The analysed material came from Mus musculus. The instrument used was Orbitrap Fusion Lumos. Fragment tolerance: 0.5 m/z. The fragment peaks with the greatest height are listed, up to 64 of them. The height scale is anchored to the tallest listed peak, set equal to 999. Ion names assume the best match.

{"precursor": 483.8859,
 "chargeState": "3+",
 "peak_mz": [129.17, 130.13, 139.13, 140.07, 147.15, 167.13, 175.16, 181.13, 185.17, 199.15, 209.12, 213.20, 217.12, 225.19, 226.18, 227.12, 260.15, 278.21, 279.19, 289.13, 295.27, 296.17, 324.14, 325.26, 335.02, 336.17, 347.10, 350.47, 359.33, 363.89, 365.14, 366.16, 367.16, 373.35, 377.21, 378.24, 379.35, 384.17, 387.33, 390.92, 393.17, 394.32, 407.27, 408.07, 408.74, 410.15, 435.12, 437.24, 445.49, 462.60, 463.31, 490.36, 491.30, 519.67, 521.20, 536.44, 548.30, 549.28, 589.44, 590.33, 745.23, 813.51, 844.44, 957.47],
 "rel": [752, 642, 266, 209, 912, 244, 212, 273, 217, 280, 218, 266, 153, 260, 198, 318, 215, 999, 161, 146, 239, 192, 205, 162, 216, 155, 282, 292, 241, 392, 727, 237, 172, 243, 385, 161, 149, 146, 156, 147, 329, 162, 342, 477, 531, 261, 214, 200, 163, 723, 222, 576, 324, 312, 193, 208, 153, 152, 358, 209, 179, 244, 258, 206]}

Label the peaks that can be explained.
| m/z | ion |
|---|---|
| 129.17 | y1-H2O |
| 147.15 | y1 |
| 217.12 | a2 |
| 227.12 | b2-H2O |
| 260.15 | y2-H2O |
| 278.21 | y2 |
| 295.27 | y5²⁺ |
| 363.89 | y6²⁺ |
| 377.21 | y3 |
| 384.17 | a3 |
| 407.27 | y7²⁺ |
| 490.36 | y4 |
| 519.67 | y9²⁺ |
| 589.44 | y5 |
| 813.51 | y7 |

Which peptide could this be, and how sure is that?
EDS[Phospho]PQSHVLVMK
Match probability: 99%

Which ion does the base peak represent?
Ion y2 is the peak at m/z 278.21: the last 2 residues (MK), charge 1+.

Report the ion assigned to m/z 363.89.
Ion: y6²⁺. m/z: 363.89. Corresponds to the last 6 residues (HVLVMK), charge 2+.

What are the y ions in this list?
y1, y2, y3, y4, y5, y6, y7 and y9.